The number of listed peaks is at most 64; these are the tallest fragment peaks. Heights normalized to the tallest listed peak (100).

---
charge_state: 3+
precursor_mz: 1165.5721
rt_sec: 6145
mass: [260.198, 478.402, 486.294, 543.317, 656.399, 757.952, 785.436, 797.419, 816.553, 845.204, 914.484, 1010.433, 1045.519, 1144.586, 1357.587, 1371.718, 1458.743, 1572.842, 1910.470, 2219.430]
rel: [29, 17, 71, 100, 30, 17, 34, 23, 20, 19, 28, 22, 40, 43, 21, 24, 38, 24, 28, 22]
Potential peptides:
1. ELYGTWEMLC(cam)GNEVQILSNLVMEELGPELK: strong
Molecular formula: C154H244N36O50S3 | Precursor error: +3.6 ppm | Matched intensity: 71% | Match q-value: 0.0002 | Protein: Protein Niban 2 (NIBAN2, Q96TA1) | Observed mass: 3493.694 Da | Residues the ladder does not order: E1-M8, L9-L17, N19-L20, P27-E28, L29-K30
Assignments: 260.20 [y(2)] | 486.29 [y(4)] | 543.32 [y(5)] | 656.40 [y(6)] | 785.44 [y(7)] | 914.48 [y(8)] | 1010.43 [b(8)] | 1045.52 [y(9)] | 1144.59 [y(10)] | 1371.72 [y(12)] | 1458.74 [y(13)]

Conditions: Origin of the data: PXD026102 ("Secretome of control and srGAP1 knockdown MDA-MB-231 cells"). The biological source of the sample is Homo sapiens. Sample details: strain: MDA-MB-231; material: conditioned medium (secretome); health: breast cancer; time: 48 h conditioning. The peptides come from proteins digested with trypsin. The instrument in this experiment was Q Exactive HF.